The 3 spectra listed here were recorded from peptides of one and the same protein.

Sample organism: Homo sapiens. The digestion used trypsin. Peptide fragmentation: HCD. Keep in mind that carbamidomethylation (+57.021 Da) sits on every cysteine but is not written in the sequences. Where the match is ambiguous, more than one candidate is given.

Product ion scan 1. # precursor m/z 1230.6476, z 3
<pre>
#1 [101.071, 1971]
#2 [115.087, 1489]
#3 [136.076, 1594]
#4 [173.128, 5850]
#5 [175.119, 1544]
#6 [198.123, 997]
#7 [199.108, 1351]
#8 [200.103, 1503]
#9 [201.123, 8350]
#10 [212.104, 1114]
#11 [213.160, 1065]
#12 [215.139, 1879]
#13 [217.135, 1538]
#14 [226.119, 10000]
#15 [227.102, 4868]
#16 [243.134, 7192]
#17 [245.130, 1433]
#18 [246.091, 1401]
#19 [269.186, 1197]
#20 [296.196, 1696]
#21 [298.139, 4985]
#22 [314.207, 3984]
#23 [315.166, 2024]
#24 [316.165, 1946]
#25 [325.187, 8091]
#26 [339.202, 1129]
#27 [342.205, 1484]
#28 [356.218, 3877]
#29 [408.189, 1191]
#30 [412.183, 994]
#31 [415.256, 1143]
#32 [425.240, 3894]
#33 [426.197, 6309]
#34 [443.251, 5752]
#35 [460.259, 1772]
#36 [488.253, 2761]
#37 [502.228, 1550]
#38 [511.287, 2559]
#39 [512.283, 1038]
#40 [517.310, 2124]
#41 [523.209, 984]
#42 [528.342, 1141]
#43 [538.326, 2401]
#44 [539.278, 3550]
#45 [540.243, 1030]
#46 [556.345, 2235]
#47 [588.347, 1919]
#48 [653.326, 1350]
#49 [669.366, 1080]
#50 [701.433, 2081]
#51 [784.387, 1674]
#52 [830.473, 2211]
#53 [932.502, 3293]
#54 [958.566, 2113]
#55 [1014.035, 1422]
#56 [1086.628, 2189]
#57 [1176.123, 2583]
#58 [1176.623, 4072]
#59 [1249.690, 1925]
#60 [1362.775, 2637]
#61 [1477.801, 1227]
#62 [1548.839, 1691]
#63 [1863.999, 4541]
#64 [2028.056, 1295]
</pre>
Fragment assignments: 175.119: y1, 517.310: y4, 588.347: y5, 701.433: y6, 830.473: y7, 958.566: y8, 1086.628: y9, 1249.690: y10, 1362.775: y11, 1477.801: y12, 1548.839: y13, 1863.999: y16, 932.502: y16++, 1014.035: y17++, 1176.123: y20++, 201.123: b2, 314.207: b3, 443.251: b4, 296.196: b3-H2O, 425.240: b4-H2O, 538.326: b5-H2O, 669.366: b6-H2O, 784.387: b7-NH3, 173.128: a2, 415.256: a4, 198.123: PQ-CO internal, 199.108: PE-CO internal, 200.103: AQ internal, 212.104: NP internal, 213.160: VL internal, 215.139: TL internal, 226.119: PQ internal, 227.102: PE internal, 243.134: LE internal, 245.130: LM internal, 246.091: MN internal, 298.139: PEA internal, 316.165: PFA internal, 325.187: PQV internal, 339.202: QLP internal, 342.205: VLE internal, 356.218: LEL internal, 408.189: YPF internal, 412.183: NPEA internal, 426.197: PEAQ internal, 488.253: PQVY internal, 502.228: PFAAD internal, 101.071: Q immonium, 136.076: Y immonium, 1176.623: y20++ isotope
Match: TVLELMNPEAQLPQVYPFAADLYQKELATLQR
Reliability: almost certain

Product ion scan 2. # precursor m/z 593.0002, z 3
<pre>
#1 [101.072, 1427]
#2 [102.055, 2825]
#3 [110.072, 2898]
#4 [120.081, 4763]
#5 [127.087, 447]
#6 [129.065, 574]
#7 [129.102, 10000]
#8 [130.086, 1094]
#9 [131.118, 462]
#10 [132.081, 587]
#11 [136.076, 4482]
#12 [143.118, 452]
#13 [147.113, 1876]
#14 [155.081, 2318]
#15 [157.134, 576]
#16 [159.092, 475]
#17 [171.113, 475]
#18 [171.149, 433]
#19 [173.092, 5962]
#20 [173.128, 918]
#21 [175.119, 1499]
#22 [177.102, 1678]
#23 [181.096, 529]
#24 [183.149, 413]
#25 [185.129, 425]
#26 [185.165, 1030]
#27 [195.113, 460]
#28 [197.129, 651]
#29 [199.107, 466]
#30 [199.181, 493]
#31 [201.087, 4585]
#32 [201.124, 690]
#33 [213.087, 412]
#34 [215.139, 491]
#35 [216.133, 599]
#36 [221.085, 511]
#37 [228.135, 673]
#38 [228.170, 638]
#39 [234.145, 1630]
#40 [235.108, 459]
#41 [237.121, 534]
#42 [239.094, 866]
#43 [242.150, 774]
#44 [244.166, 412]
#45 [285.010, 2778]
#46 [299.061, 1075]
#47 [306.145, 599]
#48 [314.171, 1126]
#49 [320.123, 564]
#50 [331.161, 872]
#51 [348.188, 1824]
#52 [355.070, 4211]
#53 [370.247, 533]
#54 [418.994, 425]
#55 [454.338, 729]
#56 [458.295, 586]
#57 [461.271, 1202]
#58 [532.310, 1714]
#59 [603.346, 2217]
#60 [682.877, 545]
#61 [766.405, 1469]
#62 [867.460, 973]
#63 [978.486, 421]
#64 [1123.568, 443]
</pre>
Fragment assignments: 147.113: y1, 234.145: y2, 348.188: y3, 461.271: y4, 532.310: y5, 603.346: y6, 766.405: y7, 867.460: y8, 1123.568: y10, 682.877: y12++, 201.087: b2, 314.171: b3, 129.102: y1-H2O, 130.086: y1-NH3, 216.133: y2-H2O, 331.161: y3-NH3, 978.486: y9-NH3, 173.092: a2, 306.145: YAA internal, 370.247: KLQ internal, 454.338: LVKL internal, 101.072: Q immonium, 102.055: E immonium, 136.076: Y immonium
Match: AELVKLQQTYAALNSK
Reliability: almost certain

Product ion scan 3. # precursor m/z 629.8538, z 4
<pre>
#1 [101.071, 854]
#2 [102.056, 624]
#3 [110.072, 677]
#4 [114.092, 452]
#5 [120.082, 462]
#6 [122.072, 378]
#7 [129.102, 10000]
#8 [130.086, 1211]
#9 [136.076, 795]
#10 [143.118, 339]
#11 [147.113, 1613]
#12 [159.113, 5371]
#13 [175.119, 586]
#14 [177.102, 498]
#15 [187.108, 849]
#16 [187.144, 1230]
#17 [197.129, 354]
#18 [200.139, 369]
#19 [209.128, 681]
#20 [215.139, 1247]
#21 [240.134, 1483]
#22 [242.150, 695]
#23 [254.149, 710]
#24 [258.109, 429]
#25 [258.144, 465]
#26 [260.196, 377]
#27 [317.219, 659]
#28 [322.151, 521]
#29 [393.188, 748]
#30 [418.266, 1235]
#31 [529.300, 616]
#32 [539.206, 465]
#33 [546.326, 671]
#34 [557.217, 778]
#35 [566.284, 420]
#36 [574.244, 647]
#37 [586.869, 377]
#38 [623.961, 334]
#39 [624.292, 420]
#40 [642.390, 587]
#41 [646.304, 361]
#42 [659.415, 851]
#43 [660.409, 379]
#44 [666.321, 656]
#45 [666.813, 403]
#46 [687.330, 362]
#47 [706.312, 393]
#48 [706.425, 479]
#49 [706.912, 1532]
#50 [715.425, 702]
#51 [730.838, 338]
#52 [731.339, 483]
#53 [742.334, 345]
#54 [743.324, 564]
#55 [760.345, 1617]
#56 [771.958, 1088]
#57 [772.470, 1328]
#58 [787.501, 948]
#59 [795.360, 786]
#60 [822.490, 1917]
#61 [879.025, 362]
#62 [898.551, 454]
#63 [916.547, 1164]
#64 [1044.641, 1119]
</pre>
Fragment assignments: 147.113: y1, 260.196: y2, 317.219: y3, 159.113: y3++, 418.266: y4, 546.326: y5, 659.415: y6, 787.501: y7, 916.547: y8, 1044.641: y9, 586.869: y10++, 715.425: y12++, 771.958: y13++, 822.490: y14++, 879.025: y15++, 187.108: b2, 646.304: b6, 760.345: b7, 129.102: y1-H2O, 130.086: y1-NH3, 529.300: y5-NH3, 642.390: y6-NH3, 706.425: y12-H2O++, 706.912: y12-NH3++, 742.334: b7-H2O, 743.324: b7-NH3, 187.144: LT-CO internal, 197.129: LT-H2O internal, 215.139: LT internal, 240.134: KE-H2O internal, 242.150: LQ internal, 258.109: QE internal, 258.144: KE internal, 101.071: Q immonium, 102.056: E immonium
Match: SVKEDSNLTLQEKKEKIQTGLK
Reliability: almost certain

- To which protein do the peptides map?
  Ras GTPase-activating-like protein IQGAP1 (IQGAP1, P46940).